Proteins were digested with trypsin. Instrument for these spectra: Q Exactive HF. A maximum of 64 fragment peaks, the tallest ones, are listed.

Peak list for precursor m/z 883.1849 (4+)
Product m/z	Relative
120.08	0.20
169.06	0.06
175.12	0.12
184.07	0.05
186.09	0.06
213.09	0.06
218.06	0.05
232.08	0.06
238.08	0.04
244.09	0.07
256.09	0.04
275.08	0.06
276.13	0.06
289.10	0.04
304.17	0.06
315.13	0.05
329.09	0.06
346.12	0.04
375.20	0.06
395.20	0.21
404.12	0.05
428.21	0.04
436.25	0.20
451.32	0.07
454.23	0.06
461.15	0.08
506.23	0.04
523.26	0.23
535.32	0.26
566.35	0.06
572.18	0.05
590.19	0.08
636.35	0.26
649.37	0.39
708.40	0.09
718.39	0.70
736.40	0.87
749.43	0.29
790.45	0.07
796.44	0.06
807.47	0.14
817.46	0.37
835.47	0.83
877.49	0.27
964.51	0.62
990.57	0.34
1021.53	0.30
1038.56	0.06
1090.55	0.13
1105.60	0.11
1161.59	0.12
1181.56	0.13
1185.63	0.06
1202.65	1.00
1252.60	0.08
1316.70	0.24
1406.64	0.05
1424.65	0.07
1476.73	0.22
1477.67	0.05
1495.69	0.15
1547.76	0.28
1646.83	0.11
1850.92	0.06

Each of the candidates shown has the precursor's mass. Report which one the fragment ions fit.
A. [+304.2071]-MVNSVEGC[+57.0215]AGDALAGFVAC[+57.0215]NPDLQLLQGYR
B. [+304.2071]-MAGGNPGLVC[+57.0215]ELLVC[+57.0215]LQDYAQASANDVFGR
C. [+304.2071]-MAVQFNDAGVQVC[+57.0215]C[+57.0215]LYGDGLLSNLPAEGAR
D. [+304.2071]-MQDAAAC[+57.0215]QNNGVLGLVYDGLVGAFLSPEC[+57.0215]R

Option A: [+304.2071]-MVNSVEGC[+57.0215]AGDALAGFVAC[+57.0215]NPDLQLLQGYR.

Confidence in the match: 99%
Ion assignments: [(120.08, "Imm-F"), (175.12, "y1"), (186.09, "internal-QG"), (213.09, "internal-PD"), (218.06, "internal-GC[+57.0215]"), (232.08, "internal-C[+57.0215]A"), (244.09, "internal-AGD"), (275.08, "internal-C[+57.0215]N"), (276.13, "internal-AGF"), (289.10, "internal-GC[+57.0215]A"), (304.17, "internal-GFV"), (315.13, "internal-AGDA"), (346.12, "internal-AC[+57.0215]N"), (375.20, "internal-AGFV"), (395.20, "y3"), (404.12, "internal-C[+57.0215]AGD"), (436.25, "b1"), (454.23, "internal-PDLQ"), (506.23, "y4-NH3"), (523.26, "y4"), (535.32, "b2"), (636.35, "y5"), (649.37, "b3"), (708.40, "a4"), (718.39, "b4-H2O"), (736.40, "b4"), (749.43, "y6"), (807.47, "a5"), (817.46, "b5-H2O"), (835.47, "b5"), (877.49, "y7"), (964.51, "b6"), (990.57, "y8"), (1021.53, "b7"), (1105.60, "y9"), (1181.56, "b8"), (1185.63, "y10-NH3"), (1202.65, "y10"), (1252.60, "b9"), (1316.70, "y11"), (1406.64, "b11-H2O"), (1424.65, "b11"), (1476.73, "y12"), (1477.67, "b12-H2O"), (1495.69, "b12"), (1547.76, "y13"), (1646.83, "y14"), (1850.92, "y16")]